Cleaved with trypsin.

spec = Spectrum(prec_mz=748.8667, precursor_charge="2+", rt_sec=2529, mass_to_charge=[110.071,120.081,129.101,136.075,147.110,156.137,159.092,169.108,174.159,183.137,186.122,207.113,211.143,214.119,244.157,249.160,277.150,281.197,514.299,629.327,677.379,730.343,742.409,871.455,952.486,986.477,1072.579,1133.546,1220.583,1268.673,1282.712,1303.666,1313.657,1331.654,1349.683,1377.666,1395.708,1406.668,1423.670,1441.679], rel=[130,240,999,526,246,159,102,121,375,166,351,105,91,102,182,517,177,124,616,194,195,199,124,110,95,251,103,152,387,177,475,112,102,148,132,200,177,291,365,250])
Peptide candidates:
- IYSFDELDPAAQK [0.99]
Modified residues: none
Elemental formula: C68H101N15O23
Residues whose order the peaks leave open: I1-Y2, P9-Q12
Fragment ions: y1-H2O 129.101, y5 514.299, immonium Y 136.075, a2 249.160, y11 1220.583, y9 986.477, y1 147.110, immonium F 120.081, y6 629.327, b2 277.150, y10 1133.546, y7 742.409, y8 871.455